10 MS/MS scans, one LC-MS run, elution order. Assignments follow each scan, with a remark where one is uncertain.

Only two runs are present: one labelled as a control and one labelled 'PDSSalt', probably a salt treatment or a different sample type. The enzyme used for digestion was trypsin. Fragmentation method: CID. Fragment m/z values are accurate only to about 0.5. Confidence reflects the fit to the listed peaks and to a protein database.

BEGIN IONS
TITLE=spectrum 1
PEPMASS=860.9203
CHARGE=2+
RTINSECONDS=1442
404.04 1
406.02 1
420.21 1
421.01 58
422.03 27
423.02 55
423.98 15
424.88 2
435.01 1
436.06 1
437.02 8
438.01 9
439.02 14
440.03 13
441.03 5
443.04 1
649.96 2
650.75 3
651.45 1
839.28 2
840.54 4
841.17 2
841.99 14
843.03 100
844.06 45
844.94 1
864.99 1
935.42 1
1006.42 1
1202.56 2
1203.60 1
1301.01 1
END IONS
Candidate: SAATSTPVAGSGSGSVQEK - 90%
Calculated monoisotopic mass: 1719.8275 Da
Neutral mass: 1719.826 Da
Peak annotations: 404.04 is y3, 843.03 is b10, 844.06 is b10 iso1, 1202.56 is y13, 1203.60 is y13 iso1

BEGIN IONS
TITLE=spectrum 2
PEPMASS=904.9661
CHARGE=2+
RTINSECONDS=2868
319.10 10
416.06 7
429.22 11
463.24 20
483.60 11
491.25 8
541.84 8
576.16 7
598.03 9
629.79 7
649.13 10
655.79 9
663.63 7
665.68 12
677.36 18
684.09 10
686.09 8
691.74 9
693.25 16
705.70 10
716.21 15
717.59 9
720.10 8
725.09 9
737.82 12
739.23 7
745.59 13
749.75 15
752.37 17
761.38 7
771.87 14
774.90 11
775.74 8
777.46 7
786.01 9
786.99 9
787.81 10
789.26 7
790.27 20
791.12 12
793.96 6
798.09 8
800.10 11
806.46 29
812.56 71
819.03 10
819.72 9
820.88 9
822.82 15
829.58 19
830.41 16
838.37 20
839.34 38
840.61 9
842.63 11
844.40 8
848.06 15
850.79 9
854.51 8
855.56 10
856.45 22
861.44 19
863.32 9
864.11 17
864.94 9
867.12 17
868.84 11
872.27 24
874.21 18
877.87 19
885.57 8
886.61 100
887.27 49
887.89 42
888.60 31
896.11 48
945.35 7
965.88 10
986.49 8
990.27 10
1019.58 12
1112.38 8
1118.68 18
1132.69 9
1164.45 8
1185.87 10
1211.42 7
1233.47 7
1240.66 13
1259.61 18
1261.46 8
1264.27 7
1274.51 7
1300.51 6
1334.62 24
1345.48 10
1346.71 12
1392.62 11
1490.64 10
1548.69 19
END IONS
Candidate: FLTLTDKEALGEGDTAK - 99%
Calculated monoisotopic mass: 1807.9204 Da
Neutral mass: 1807.918 Da
Peak annotations: 319.10 is y3, 416.06 is y4-H2O, 491.25 is y5, 576.16 is b5, 677.36 is y7, 774.90 is y15++, 790.27 is y8, 791.12 is y8 iso1, 844.40 is y9-NH3, 861.44 is y9, 896.11 is p-H2O++, 990.27 is y10, 1019.58 is b9, 1118.68 is y11, 1132.69 is b10, 1233.47 is y12, 1300.51 is b12-H2O, 1334.62 is y13, 1490.64 is b14, 1548.69 is y15

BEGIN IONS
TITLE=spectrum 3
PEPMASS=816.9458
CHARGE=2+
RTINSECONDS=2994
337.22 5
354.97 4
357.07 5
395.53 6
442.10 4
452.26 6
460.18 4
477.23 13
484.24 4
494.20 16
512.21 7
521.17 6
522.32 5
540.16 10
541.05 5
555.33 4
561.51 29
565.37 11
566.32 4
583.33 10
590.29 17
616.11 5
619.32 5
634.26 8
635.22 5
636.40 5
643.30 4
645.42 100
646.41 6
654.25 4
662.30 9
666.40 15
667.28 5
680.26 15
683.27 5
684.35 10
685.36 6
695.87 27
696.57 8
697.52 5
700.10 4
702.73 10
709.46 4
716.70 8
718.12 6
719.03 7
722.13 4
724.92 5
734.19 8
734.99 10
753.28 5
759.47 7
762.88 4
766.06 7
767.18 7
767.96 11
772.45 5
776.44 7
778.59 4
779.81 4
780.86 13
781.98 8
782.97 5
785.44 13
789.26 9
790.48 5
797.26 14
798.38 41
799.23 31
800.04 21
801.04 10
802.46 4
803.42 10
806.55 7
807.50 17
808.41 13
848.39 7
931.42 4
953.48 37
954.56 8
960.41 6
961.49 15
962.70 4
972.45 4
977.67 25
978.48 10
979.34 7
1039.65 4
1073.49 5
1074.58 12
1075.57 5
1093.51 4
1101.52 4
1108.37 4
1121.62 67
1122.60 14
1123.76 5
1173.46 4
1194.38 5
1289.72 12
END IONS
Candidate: EITPAPAPAPEVVDVK - 90%
Calculated monoisotopic mass: 1631.8770 Da
Neutral mass: 1631.877 Da
Peak annotations: 460.18 is y4, 477.23 is y9++, 484.24 is a5, 494.20 is b5-H2O, 512.21 is b5, 561.51 is y11++, 645.42 is y13++, 662.30 is b7-H2O, 680.26 is b7, 695.87 is y14++, 759.47 is b8-H2O, 785.44 is y7, 848.39 is b9, 953.48 is y9, 954.56 is y9 iso1, 1074.58 is b11, 1075.57 is b11 iso1, 1121.62 is y11, 1122.60 is y11 iso1, 1289.72 is y13

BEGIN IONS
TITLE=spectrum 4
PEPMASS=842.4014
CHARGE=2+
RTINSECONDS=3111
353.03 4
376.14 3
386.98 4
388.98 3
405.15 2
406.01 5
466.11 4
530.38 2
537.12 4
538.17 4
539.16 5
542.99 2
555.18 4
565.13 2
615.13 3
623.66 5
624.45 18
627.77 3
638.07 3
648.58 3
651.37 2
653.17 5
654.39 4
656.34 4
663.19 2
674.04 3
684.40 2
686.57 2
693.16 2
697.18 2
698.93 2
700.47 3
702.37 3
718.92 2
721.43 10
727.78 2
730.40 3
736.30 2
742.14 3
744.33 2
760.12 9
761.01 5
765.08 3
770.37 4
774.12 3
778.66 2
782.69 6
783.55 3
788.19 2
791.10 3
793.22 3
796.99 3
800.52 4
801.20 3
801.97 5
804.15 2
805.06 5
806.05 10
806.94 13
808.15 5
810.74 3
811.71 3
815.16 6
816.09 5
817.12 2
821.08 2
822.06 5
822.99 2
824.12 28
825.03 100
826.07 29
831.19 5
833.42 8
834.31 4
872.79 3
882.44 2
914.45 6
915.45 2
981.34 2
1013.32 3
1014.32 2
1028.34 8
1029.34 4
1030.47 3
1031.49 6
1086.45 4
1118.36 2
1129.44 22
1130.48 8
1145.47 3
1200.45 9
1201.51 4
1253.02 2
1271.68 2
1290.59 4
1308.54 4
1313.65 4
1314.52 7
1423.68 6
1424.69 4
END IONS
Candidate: ELQLATNNFNYDNK - 99%
Calculated monoisotopic mass: 1682.7900 Da
Neutral mass: 1682.788 Da
Peak annotations: 376.14 is y3, 539.16 is y4, 555.18 is b5, 653.17 is y5, 656.34 is b6, 721.43 is y12++, 770.37 is b7, 833.42 is p-H2O++, 914.45 is y7, 915.45 is y7 iso1, 1028.34 is y8, 1029.34 is y8 iso1, 1031.49 is b9, 1129.44 is y9, 1130.48 is y9 iso1, 1145.47 is b10, 1200.45 is y10, 1201.51 is y10 iso1, 1290.59 is b11-H2O, 1308.54 is b11, 1313.65 is y11

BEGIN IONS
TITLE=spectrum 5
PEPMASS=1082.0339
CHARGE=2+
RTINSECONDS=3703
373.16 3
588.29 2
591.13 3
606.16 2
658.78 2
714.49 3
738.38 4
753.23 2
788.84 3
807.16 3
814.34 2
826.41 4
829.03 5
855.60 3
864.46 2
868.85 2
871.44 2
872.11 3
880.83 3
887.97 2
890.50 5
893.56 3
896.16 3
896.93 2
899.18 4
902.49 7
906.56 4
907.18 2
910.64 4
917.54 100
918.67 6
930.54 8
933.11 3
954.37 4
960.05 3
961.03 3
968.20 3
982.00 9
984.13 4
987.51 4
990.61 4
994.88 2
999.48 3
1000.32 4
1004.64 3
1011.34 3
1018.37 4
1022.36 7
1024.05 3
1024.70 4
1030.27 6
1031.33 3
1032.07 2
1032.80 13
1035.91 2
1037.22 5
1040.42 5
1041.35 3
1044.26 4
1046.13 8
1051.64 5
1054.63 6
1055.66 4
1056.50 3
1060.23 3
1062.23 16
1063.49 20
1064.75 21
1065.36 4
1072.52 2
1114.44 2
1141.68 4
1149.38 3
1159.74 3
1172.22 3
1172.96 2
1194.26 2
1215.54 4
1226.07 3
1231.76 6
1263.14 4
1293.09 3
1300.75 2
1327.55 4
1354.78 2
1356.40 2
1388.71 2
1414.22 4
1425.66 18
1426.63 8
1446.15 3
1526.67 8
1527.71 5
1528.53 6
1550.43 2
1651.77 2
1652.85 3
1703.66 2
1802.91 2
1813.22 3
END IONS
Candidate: VTEPPITPIYNEYGEVEGR - 99%
Calculated monoisotopic mass: 2162.0532 Da
Neutral mass: 2162.053 Da
Peak annotations: 738.38 is b7, 917.54 is y16++, 930.54 is b9-H2O, 982.00 is y17++, 1032.80 is y18++, 1215.54 is y10, 1354.78 is b12, 1425.66 is y12, 1426.63 is y12 iso1, 1526.67 is y13, 1527.71 is y13 iso1, 1802.91 is b16

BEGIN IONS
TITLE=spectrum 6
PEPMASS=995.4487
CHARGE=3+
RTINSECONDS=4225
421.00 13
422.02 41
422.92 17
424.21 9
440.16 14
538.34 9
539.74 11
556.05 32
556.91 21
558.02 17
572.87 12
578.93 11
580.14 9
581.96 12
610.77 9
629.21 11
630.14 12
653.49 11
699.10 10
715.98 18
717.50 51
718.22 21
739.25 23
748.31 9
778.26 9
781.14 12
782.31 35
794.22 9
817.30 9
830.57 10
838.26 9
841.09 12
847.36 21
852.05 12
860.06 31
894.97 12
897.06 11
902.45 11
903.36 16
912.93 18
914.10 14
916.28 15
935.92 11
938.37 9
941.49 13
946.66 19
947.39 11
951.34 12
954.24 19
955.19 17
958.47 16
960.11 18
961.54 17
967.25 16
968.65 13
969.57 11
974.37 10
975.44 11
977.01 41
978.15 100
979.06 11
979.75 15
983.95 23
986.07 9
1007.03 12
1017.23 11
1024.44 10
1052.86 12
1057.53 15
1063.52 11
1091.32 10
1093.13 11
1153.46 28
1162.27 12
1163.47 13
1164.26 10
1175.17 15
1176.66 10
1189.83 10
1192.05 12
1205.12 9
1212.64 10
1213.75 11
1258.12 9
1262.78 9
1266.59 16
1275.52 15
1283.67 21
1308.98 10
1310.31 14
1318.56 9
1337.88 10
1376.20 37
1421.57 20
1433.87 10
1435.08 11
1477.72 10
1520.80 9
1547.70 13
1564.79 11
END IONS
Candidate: QM(+15.99)EANQSGETSLESPLLEQDM(+15.99)LTDASK - 90%
Calculated monoisotopic mass: 2983.3274 Da
Neutral mass: 2983.324 Da
Peak annotations: 718.22 is b6, 782.31 is y14++, 860.06 is b16++, 903.36 is y16++, 1024.44 is y9, 1153.46 is y10, 1266.59 is y11, 1275.52 is b12-NH3, 1376.20 is b25++, 1421.57 is b13

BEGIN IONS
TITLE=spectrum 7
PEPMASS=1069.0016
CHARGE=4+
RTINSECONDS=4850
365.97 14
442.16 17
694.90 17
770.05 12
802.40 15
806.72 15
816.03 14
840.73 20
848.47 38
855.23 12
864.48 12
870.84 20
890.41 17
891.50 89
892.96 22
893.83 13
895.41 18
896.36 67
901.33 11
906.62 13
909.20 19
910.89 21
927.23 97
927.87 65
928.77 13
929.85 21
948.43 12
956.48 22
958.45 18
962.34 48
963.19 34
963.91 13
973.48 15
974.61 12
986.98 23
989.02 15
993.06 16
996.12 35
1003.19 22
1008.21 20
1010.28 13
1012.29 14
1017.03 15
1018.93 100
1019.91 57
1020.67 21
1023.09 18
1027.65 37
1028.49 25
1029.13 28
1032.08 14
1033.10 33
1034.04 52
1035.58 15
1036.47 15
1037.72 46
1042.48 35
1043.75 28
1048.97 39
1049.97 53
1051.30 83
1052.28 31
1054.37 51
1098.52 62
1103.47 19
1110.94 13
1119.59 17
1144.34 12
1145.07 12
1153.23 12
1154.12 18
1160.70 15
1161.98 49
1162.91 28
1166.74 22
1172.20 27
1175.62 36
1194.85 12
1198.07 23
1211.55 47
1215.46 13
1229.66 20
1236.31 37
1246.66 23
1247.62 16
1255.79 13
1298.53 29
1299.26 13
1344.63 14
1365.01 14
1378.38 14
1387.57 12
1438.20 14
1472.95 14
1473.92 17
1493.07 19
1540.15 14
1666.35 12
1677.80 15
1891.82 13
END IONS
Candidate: IQGFC(+57.02)YGFIEFEDASSVQSALAASPVTIDDRPC(+57.02)HVEEK - 90%
Calculated monoisotopic mass: 4271.9780 Da
Neutral mass: 4271.977 Da
Peak annotations: 891.50 is y15++, 927.23 is y16++, 956.48 is b8-NH3, 973.48 is b8, 974.61 is b8 iso1, 1018.93 is y18++, 1036.47 is y8-H2O, 1054.37 is y8, 1098.52 is y20++, 1161.98 is y21++, 1166.74 is b21-H2O++, 1175.62 is b21++, 1211.55 is y22++ or b22++, 1215.46 is b10, 1298.53 is y24++, 1344.63 is b11-H2O or y36+++, 1677.80 is b14 or y14-NH3

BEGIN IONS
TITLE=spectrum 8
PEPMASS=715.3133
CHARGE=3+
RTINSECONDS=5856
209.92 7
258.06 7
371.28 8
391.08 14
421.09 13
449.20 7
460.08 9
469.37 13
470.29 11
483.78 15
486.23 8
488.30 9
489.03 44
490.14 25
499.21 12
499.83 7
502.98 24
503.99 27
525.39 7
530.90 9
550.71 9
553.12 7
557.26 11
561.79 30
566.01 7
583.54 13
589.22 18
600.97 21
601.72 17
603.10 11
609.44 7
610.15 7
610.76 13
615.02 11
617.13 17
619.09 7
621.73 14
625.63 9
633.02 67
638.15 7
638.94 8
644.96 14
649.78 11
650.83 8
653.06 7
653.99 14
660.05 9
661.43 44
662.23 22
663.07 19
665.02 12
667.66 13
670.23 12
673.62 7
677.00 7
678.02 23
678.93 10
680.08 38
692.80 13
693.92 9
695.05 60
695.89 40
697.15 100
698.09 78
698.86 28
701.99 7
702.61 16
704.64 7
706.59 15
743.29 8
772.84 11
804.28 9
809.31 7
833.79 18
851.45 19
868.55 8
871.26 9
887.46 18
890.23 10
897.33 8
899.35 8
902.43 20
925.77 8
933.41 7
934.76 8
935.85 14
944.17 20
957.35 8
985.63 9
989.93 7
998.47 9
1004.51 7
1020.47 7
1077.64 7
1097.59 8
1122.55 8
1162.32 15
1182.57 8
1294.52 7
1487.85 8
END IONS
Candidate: SGLIDDMGIEDM(+15.99)MMEALEK - 80%; SGLIDDMGIEDMM(+15.99)MEALEK - 10%; SGLIDDMGIEDMMM(+15.99)EALEK - 10%
The doubt is over which residue is modified.
Neutral mass: 2142.918 Da
Peak annotations for the first candidate: 460.08 is y4, 486.23 is b5, 499.83 is y8++, 557.26 is y9++, 589.22 is y5, 621.73 is y10++, 833.79 is b15-H2O++, 851.45 is y7, 887.46 is y15++, 902.43 is b9, 944.17 is y16++, 998.47 is y8

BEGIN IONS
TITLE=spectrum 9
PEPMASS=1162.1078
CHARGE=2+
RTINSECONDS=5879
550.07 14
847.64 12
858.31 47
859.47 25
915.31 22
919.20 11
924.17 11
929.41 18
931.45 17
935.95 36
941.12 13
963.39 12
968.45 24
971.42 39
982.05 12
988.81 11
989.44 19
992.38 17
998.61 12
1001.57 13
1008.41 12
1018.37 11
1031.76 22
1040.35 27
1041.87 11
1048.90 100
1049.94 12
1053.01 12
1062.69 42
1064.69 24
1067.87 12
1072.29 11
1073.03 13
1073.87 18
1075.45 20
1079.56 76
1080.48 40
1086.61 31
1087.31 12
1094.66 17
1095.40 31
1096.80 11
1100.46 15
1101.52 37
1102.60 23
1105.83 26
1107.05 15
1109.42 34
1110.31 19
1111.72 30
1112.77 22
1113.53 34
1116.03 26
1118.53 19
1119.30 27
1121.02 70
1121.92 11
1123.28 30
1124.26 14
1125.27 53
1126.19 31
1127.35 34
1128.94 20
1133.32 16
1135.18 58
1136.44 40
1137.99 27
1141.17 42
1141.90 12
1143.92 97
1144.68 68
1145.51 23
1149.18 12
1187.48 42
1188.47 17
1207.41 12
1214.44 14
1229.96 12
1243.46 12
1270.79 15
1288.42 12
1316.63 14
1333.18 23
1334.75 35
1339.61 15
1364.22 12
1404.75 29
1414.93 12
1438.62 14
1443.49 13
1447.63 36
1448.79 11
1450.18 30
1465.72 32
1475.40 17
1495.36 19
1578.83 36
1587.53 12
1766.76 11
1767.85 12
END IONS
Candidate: EGSGILTSMLFSELPISELTAK - 90%
Calculated monoisotopic mass: 2322.2029 Da
Neutral mass: 2322.201 Da
Peak annotations: 858.31 is y8, 859.47 is y8 iso1, 971.42 is y9, 989.44 is b10, 1100.46 is y10, 1118.53 is b11-H2O, 1136.44 is b11, 1187.48 is y11, 1188.47 is y11 iso1, 1316.63 is y12-H2O, 1334.75 is y12, 1447.63 is y13, 1448.79 is y13 iso1, 1465.72 is b14, 1578.83 is y14, 1766.76 is y16, 1767.85 is y16 iso1

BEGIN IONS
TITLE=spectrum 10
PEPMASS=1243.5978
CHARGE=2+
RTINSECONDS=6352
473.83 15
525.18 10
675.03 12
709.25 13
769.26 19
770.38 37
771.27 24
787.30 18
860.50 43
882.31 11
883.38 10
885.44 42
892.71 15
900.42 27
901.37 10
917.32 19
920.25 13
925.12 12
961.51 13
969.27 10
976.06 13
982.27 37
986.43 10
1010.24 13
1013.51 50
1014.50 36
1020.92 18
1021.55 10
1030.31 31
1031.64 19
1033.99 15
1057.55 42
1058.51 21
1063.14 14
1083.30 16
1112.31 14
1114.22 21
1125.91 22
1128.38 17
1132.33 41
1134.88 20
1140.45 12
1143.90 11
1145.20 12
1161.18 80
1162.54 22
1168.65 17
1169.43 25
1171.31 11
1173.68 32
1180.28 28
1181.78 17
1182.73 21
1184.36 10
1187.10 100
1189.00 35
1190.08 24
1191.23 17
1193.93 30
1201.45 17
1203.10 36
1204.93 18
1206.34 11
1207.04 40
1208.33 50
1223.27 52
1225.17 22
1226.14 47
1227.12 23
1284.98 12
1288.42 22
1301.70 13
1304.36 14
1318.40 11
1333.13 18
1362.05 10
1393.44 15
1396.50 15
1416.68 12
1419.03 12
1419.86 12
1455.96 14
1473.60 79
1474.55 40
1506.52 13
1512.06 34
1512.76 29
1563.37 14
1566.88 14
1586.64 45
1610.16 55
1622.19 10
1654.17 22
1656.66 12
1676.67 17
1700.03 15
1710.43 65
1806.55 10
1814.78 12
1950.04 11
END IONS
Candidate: (+42.01)-ATVNPFDLLGDDEGDDPTQLLAK - 99%
Calculated monoisotopic mass: 2485.1860 Da
Neutral mass: 2485.181 Da
Peak annotations: 525.18 is b5, 769.26 is b7-H2O, 770.38 is y7, 771.27 is y7 iso1, 787.30 is b7, 882.31 is b8-H2O, 885.44 is y8, 900.42 is b8, 901.37 is b8 iso1, 1013.51 is b9, 1014.50 is b9 iso1, 1030.31 is y19++, 1057.55 is y10, 1058.51 is y10 iso1, 1187.10 is y22++, 1301.70 is y12, 1416.68 is y13, 1473.60 is y14, 1474.55 is y14 iso1, 1586.64 is y15, 1814.78 is y17